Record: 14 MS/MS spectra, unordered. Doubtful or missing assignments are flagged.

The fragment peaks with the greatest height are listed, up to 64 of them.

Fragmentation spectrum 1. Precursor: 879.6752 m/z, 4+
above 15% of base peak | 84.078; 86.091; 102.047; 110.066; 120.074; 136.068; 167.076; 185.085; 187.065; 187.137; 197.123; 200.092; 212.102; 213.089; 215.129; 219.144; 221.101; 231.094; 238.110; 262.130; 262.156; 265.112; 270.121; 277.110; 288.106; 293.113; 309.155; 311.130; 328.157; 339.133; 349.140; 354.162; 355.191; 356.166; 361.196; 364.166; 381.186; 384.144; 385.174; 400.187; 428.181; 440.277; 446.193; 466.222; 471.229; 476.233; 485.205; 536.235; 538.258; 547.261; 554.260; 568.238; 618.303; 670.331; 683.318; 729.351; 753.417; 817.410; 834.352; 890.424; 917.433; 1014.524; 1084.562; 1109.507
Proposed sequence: FVPSASGATFDTPNPATGETLMTLYEAQAADVDK 0.60; or other 0.40
Measured neutral mass: 3514.672 Da
Ion assignments: 476.233 is y4, 547.261 is y5, 618.303 is y6, 817.410 is y8, 1109.507 is y10, 729.351 is y7-NH3, 890.424 is y16-H2O++, 219.144 is a2

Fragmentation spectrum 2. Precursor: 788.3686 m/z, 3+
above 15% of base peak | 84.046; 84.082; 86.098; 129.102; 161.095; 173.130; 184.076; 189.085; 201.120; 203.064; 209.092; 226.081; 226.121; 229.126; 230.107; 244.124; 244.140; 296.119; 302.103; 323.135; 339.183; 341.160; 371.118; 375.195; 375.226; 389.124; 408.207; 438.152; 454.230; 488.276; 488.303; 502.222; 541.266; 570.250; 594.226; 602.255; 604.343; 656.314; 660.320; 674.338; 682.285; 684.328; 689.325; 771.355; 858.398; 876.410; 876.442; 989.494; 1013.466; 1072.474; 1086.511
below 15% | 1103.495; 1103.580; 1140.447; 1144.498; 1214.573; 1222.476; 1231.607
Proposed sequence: TSLDKDETQNQNLSDADINNK 0.90
Precursor mass error: -1.9 ppm
Measured neutral mass: 2362.084 Da
Ion assignments: 375.195 is y3, 488.276 is y4, 674.338 is y6, 876.410 is y8, 989.494 is y9, 1231.607 is y11, 189.085 is b2, 660.320 is b6, 129.102 is y1-H2O, 858.398 is y8-H2O, 1086.511 is y10-NH3, 1214.573 is y11-NH3, 771.355 is b7-H2O, 161.095 is a2, 86.098 is immonium L/I

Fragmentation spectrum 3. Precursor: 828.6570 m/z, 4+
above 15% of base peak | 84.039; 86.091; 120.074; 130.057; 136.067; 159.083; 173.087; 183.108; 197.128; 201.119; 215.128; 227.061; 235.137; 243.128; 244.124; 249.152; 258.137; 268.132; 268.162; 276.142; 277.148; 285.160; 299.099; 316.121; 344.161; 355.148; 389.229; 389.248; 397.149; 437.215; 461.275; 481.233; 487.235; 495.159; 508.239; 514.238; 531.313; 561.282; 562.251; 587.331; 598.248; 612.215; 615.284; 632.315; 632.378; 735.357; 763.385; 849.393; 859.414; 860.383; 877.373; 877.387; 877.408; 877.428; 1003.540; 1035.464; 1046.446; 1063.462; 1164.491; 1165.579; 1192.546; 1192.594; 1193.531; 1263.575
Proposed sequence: QRFEAMNWEVLYVEDGNNIEELTAAIEK 0.60; or other 0.40
Measured neutral mass: 3310.599 Da
Ion assignments: 531.313 is y5, 1003.540 is y9, 561.282 is b4, 632.315 is b5, 877.408 is b7, 1063.462 is b8, 615.284 is b5-NH3, 860.383 is b7-NH3, 1046.446 is b8-NH3

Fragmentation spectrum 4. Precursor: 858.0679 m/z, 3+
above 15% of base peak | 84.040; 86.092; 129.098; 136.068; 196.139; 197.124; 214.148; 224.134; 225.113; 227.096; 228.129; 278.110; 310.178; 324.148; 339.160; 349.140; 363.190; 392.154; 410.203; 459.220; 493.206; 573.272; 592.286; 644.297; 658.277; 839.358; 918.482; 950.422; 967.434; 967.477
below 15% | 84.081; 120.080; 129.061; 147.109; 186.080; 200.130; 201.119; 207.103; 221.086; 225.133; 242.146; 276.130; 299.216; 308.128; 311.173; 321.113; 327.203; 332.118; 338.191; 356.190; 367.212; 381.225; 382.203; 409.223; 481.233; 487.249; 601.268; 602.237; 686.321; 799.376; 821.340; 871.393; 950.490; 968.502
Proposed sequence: QLNAYGGIVVTAS(+79.97)HNPPEYNGYK 0.55; or QLNAYGGIVVT(+79.97)ASHNPPEYNGYK 0.30; or other 0.15
Same sequence; the site is what is uncertain.
Measured neutral mass: 2571.182 Da
Ion assignments, taking the likeliest candidate: 147.109 is y1, 310.178 is y2, 481.233 is y4, 644.297 is y5, 967.434 is y8, 242.146 is b2, 356.190 is b3, 950.422 is y8-NH3, 601.268 is y10-NH3++, 224.134 is b2-H2O, 339.160 is b3-NH3, 409.223 is b4-H2O, 410.203 is b4-NH3, 573.272 is b5-NH3, 686.321 is b7-H2O, 214.148 is a2, 228.129 is int(GGI), 278.110 is int(YGG), 324.148 is int(PPE), 658.277 is int(PPEYNG)

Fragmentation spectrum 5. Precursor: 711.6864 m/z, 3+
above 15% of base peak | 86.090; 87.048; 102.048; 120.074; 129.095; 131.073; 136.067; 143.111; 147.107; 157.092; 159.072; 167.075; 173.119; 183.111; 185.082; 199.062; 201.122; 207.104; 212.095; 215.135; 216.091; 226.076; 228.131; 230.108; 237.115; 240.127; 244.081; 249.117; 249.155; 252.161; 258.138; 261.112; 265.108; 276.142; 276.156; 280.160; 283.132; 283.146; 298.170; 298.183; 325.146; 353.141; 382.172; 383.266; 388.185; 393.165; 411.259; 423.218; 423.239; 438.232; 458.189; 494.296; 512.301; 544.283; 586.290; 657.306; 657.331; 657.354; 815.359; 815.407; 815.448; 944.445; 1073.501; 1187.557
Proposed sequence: SAPSILTYLNEESAAYFEK 0.90
Precursor mass error: +2.8 ppm
Measured neutral mass: 2132.037 Da
Ion assignments: 276.156 is y2, 423.218 is y3, 586.290 is y4, 657.331 is y5, 815.407 is y7, 944.445 is y8, 1073.501 is y9, 325.146 is b4-H2O, 438.232 is b5-H2O, 815.448 is b8-H2O, 228.131 is a3

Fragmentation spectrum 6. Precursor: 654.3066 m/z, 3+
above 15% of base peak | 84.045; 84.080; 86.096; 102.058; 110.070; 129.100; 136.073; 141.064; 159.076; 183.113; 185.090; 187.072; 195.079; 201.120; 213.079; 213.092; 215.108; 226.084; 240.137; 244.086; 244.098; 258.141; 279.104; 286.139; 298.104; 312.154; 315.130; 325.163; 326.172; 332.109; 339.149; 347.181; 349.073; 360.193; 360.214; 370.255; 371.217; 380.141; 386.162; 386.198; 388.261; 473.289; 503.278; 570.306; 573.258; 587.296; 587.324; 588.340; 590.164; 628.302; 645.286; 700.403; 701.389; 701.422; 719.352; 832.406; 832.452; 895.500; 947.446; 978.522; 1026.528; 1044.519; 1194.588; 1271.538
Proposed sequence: GEVVNEAAM(+15.99)PDLTDDQLK 0.90
Precursor mass error: -5.9 ppm
Measured neutral mass: 1959.898 Da
Ion assignments: 388.261 is y3, 503.278 is y4, 719.352 is y6, 832.452 is y7, 1044.519 is y9, 187.072 is b2, 286.139 is b3, 628.302 is b6, 1026.528 is y9-H2O, 159.076 is a2, 258.141 is a3, 315.130 is int(NEA), 326.172 is int(PDL), 332.109 is int(TDD), 84.045 is immonium E-H2O, 84.080 is immonium K-NH3, 86.096 is immonium L/I

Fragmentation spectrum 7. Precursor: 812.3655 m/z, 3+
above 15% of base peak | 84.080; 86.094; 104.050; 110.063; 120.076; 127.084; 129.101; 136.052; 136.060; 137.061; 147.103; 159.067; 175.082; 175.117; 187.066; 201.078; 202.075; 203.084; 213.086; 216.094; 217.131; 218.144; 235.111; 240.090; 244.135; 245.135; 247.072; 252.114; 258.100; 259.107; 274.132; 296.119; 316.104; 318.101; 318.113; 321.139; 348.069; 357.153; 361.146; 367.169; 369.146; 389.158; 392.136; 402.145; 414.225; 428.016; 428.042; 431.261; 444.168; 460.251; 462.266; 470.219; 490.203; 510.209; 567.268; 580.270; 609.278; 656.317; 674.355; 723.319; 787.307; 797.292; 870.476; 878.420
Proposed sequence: AMDAEAGVMISAS(+79.97)HNPVQDNGIK 0.35; or AMDAEAGVMIS(+79.97)ASHNPVQDNGIK 0.25; or other 0.40
Same sequence; the site is what is uncertain.
Measured neutral mass: 2434.075 Da
Ion assignments, taking the likeliest candidate: 431.261 is y4, 674.355 is y6, 870.476 is y8, 203.084 is b2, 318.113 is b3, 129.101 is y1-H2O, 84.080 is immonium K-NH3, 86.094 is immonium L/I

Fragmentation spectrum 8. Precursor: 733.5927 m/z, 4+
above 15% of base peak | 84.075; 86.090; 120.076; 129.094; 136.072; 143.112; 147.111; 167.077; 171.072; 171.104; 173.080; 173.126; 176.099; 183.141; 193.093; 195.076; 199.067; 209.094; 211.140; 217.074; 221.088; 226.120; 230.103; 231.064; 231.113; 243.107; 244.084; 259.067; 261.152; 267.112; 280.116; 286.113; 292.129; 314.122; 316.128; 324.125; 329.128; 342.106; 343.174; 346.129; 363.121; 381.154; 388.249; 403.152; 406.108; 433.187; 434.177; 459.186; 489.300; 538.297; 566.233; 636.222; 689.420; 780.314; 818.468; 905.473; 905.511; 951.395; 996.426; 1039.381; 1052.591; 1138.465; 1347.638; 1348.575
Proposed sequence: EM(+15.99)M(+15.99)FTSNQAHDQNITVFSESLTGAIK 0.60; or other 0.40
Measured neutral mass: 2930.342 Da
Ion assignments: 147.111 is y1, 388.249 is y4, 489.300 is y5, 689.420 is y7, 818.468 is y8, 905.511 is y9, 406.108 is b3-H2O

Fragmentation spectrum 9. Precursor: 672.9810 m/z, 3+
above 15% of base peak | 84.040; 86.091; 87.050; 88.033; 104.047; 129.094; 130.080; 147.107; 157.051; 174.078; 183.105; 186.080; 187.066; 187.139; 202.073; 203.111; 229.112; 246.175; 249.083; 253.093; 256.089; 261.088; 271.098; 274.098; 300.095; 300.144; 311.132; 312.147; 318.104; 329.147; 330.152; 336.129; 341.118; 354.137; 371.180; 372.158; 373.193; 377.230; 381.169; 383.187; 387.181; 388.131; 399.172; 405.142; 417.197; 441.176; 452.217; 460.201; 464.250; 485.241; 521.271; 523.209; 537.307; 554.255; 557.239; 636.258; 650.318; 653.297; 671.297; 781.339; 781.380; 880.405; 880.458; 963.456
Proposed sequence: NSSTIDALSTM(+15.99)VMEGSMVK 0.35; or NSSTIDALSTMVM(+15.99)EGSMVK 0.25; or other 0.40
Same sequence; the site is what is uncertain.
Measured neutral mass: 2015.921 Da
Ion assignments, taking the likeliest candidate: 464.250 is y4, 521.271 is y5, 650.318 is y6, 271.098 is b3-H2O, 372.158 is b4-H2O, 485.241 is b5-H2O, 671.297 is b7-H2O

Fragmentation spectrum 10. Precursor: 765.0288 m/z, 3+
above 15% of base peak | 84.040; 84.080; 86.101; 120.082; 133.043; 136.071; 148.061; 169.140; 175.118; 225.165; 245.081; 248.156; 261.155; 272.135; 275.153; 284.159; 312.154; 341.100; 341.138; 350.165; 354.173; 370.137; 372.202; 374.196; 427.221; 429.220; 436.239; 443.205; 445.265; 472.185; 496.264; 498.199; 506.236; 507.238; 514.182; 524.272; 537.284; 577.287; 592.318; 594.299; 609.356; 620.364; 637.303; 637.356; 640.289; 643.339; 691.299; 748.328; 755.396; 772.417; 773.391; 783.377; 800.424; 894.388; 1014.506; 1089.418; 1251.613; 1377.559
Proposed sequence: RYGFIYVDRDNEGNGTFNR 0.90
Precursor mass error: -1.1 ppm
Measured neutral mass: 2292.065 Da
Ion assignments: 175.118 is y1, 436.239 is y3, 537.284 is y4, 594.299 is y5, 640.289 is y11++, 524.272 is b4, 637.356 is b5, 800.424 is b6, 1014.506 is b8, 643.339 is b10++, 272.135 is y2-NH3, 748.328 is y7-NH3, 1377.559 is y12-NH3, 507.238 is b4-NH3, 783.377 is b6-NH3, 577.287 is b9-NH3++, 609.356 is a5, 120.082 is immonium F

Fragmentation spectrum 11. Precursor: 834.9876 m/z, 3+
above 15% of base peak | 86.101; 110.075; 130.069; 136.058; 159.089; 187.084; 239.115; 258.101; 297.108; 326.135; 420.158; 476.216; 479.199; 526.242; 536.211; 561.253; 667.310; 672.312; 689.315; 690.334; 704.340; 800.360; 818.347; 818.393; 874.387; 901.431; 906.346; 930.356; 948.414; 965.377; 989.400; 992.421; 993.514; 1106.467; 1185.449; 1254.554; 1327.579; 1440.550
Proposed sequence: IGETHEGAS(+79.97)QM(+15.99)DWM(+15.99)EQEQER 0.55; or IGET(+79.97)HEGASQM(+15.99)DWM(+15.99)EQEQER 0.05; or other 0.40
Same sequence; the site is what is uncertain.
Measured neutral mass: 2501.941 Da
Ion assignments, taking the likeliest candidate: 561.253 is y4, 689.315 is y5, 667.310 is b6, 800.360 is y6-H2O

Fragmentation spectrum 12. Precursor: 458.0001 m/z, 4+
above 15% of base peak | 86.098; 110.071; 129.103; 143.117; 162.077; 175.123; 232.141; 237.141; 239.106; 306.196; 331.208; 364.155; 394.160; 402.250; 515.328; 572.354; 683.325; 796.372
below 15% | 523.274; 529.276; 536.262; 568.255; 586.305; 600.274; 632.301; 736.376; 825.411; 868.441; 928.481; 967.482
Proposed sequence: GKPEHVHTLNGSGLAVGR 0.90
Precursor mass error: +0.5 ppm
Measured neutral mass: 1827.971 Da
Ion assignments: 232.141 is y2, 331.208 is y3, 402.250 is y4, 515.328 is y5, 572.354 is y6, 868.441 is b8-H2O, 86.098 is immonium L/I, 110.071 is immonium H

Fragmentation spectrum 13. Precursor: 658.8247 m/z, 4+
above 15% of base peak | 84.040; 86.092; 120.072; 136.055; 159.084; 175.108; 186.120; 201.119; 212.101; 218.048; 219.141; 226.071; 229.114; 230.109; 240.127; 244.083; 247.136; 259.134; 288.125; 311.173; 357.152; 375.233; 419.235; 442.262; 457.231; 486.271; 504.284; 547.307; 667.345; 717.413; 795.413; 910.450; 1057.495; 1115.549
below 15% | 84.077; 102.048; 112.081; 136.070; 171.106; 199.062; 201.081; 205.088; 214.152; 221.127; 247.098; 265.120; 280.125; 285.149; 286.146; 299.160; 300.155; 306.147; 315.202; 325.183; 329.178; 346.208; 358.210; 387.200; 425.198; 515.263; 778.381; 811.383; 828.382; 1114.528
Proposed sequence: FVVASALVENVASAC(+57.02)GFDQYEVTR 0.90
Precursor mass error: +2.2 ppm
Measured neutral mass: 2631.270 Da
Ion assignments: 375.233 is y3, 667.345 is y5, 795.413 is y6, 1057.495 is y8, 1114.528 is y9, 346.208 is b3, 504.284 is b5, 358.210 is y3-NH3, 778.381 is y6-NH3, 486.271 is b5-H2O

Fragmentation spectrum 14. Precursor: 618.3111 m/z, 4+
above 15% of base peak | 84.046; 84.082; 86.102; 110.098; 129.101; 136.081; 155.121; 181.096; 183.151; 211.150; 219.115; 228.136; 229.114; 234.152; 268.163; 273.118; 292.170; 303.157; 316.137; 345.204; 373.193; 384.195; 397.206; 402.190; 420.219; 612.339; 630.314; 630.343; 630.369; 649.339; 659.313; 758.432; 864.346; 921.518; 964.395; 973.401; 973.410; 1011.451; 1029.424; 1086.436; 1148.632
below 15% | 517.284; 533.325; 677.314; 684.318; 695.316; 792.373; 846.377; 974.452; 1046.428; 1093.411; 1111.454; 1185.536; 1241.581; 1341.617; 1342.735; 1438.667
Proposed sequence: M(+15.99)VYREENGDIVQVYKPIGESK 0.90
Precursor mass error: -2.3 ppm
Measured neutral mass: 2469.215 Da
Ion assignments: 630.343 is y6, 758.432 is y7, 921.518 is y8, 1148.632 is y10, 695.316 is b5, 129.101 is y1-H2O, 612.339 is y6-H2O, 677.314 is b5-H2O, 1093.411 is b9-NH3, 219.115 is a2, 268.163 is int(PIG), 397.206 is int(PIGE)

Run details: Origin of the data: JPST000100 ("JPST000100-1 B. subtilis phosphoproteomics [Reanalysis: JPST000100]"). Taxonomy: Bacillus subtilis. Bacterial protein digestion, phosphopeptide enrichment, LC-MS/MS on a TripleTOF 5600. Recorded for this sample: extract: phosphopeptide enrichment. Protein digestion was performed with trypsin. The instrument was TripleTOF 5600.